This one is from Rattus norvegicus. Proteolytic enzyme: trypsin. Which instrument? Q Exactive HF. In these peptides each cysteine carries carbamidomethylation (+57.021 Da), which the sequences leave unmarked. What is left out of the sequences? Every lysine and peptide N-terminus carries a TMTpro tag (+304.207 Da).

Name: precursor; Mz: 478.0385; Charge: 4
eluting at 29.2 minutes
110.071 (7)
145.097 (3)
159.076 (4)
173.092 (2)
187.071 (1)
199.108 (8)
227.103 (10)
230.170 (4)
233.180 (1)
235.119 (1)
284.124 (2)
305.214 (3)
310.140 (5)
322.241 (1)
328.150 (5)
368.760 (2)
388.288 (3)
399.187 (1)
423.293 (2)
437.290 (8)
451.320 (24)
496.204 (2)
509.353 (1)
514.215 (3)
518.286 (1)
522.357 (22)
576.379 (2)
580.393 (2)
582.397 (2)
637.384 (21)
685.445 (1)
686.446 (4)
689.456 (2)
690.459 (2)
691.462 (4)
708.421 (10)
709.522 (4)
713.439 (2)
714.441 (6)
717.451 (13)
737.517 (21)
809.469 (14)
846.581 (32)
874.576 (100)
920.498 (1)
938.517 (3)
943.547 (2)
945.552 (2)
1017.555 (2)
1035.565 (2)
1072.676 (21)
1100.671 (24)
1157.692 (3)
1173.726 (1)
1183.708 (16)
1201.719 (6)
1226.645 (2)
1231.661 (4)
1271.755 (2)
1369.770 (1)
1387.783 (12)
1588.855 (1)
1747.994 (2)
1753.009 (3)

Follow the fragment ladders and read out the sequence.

Neutral precursor mass: 1908.125 Da, from m/z 478.0385 at charge 4+.

The y ladder begins at 19.018 (water plus a proton) and is read from the C-terminus:
y1 451.320: +432.302 = K(+304.21)
y2 522.357: +71.037 = A
y3 637.384: +115.027 = D
y4 708.421: +71.037 = A
y5 809.469: +101.048 = T
y6 938.517: +129.048 = E
y7 1035.565: +97.048 = P
From the final y ion to the whole peptide (MH+): 873.57 = a gap that could be H + K(+304.21), after taking off the terminal +304.21

Beginning at a proton (1.007), read the b ions from the N-terminus:
b1 737.517: +736.510 = K(+304.21) with the terminal +304.21
b2 874.576: +137.059 = H
b4 1100.671: +226.095 = a gap that could be E + P
b5 1201.719: +101.048 = T
b? 1387.783: +186.064 = a gap that could be W, or A + D, or E + G
Gap from the last b ion to MH+ - H2O: 503.34 = a gap that could be A + K(+304.21)

It matches KHPETADAK, which is 1908.125 Da by calculation.

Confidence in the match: secure
Ion assignments:
ion	m/z
H immonium	110.071
TA-CO internal	145.097
AD-CO internal	159.076
TA internal	173.092
AD internal	187.071
PE-CO internal	199.108
PE internal	227.103
HP internal	235.119
tag ion	305.214
PET-H2O internal	310.140
PET internal	328.150
PETA internal	399.187
y1	451.320
PETAD internal	514.215
y7++	518.286
y2	522.357
y3	637.384
y4	708.421
a1	709.522
b1	737.517
y5	809.469
a2	846.581
b2	874.576
y6-H2O	920.498
y6	938.517
y7-H2O	1017.555
y7	1035.565
a4	1072.676
b4	1100.671
a5	1173.726
b5-H2O	1183.708
b5	1201.719
b7-H2O	1369.770
b7	1387.783